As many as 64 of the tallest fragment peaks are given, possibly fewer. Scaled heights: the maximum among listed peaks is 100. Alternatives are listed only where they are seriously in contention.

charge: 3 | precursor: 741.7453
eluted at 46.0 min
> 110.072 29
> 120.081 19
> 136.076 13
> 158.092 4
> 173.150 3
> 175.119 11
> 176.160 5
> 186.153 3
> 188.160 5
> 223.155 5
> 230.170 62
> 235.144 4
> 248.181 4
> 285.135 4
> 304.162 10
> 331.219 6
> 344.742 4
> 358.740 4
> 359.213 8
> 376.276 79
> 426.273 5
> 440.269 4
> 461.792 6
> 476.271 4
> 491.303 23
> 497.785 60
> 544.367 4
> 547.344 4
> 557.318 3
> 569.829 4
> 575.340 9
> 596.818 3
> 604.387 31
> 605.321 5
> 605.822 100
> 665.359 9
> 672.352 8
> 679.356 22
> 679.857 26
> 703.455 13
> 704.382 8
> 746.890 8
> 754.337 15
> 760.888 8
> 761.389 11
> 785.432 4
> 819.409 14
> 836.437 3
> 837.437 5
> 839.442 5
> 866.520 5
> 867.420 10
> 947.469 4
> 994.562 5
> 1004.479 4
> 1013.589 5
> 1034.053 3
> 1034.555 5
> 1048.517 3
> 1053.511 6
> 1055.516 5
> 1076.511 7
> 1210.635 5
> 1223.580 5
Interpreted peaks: 376.28 (y1 +K[TMT6plex]); 491.30 (y2 +D); 604.39 (y3 +L); 703.46 (y4 +V); 866.52 (y5 +Y); 1013.59 (y6 +F); 359.21 (b1 +[TMT6plex]-E); 358.74 (b2++ +K[TMT6plex]); 440.27 (b3++ +Y); 994.56 (b4 +D); 497.79 (b4++); 1210.64 (b6 +TD); 605.82 (b6++); 679.36 (b7++ +F); 760.89 (b8++ +Y); 596.82 (b6-H2O++); 331.22 (a1); 120.08 (imm. F); 136.08 (imm. Y); 230.17 (tag ion); 679.86 (b7++ isotope); 761.39 (b8++ isotope)
Proposed peptide: [TMT6plex]-EK[TMT6plex]YDTDFYVLDK[TMT6plex]
Confidence: 99%
Modified residues: a TMT 6/10/11-plex tag on the N-terminus, a TMT 6/10/11-plex tag on K2 and a TMT 6/10/11-plex tag on K12
Formula: C95[13C]12H162N17[15N]3O30
Share of listed intensity explained: 66%
Bond coverage: 10 of 11
Taxon: Mus musculus
Observed mass: 2222.214 Da
Order not shown by the fragments: T5-D6

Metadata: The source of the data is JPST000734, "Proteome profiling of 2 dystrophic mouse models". Organism of origin: Mus musculus. Recorded for this sample: strain: C57BL/6 background; material: tibialis anterior muscle; health: mixed: healthy and Duchenne muscular dystrophy models; time: 80 weeks of age; multiplexed genotypes: wild type, mdx, mdx52 (3 mice each); fraction: IEF fraction 32. Digestion of the proteins employed trypsin. Acquired on Q Exactive with HCD.